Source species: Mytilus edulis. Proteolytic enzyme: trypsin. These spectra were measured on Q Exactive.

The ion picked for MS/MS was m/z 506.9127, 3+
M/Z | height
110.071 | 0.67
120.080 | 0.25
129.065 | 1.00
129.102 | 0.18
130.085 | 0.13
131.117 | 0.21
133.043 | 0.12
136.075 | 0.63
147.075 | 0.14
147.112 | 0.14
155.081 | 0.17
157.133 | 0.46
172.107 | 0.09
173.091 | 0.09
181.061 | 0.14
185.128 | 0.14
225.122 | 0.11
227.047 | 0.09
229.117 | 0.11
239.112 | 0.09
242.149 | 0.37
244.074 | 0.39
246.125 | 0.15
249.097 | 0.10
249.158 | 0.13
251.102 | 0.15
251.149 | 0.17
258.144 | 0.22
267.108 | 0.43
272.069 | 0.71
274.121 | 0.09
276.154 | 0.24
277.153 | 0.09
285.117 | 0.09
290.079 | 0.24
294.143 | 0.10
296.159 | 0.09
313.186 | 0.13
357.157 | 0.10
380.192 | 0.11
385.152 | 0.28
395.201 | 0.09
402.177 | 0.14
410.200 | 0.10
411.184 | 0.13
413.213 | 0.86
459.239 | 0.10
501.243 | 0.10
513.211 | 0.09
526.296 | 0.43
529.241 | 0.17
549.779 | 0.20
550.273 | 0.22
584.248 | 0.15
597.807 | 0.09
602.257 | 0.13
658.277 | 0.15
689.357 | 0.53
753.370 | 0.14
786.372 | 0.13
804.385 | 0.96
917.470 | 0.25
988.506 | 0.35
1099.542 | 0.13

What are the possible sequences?
EC[+57.0215]LQALDYLHEK
Chance of being right: 99%

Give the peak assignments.
110.07 is immonium H, 129.10 is y1-18, 130.09 is y1-17, 133.04 is immonium C(cam), 136.08 is immonium Y, 147.11 is y1, 157.13 is internal-AL-28, 185.13 is internal-AL, 229.12 is internal-LD, 239.11 is internal-HE-28, 242.15 is internal-LQ, 246.13 is internal-C[+57.0215]L-28, 249.10 is internal-HE-18, 249.16 is internal-YL-28, 251.15 is internal-LH, 258.14 is y2-18, 267.11 is internal-HE, 272.07 is b2-18, 274.12 is internal-C[+57.0215]L, 276.15 is y2, 277.15 is internal-YL, 290.08 is b2, 313.19 is internal-LQA, 380.19 is internal-LHE, 385.15 is b3-18, 395.20 is y3-18, 402.18 is internal-C[+57.0215]LQ, 413.21 is y3, 459.24 is y7^2, 513.21 is b4-18, 526.30 is y4, 529.24 is internal-DYLH, 549.78 is y9-18^2, 550.27 is y9-17^2, 584.25 is b5-18, 602.26 is b5, 689.36 is y5, 786.37 is y6-18, 804.39 is y6, 917.47 is y7, 988.51 is y8, 1099.54 is y9-17

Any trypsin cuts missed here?
Zero.

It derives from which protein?
non-specific serine/threonine protein kinase (MEDL_66138, A0A8S3VER9), residues 325 to 336 (not unique: other genes encoding it, 1).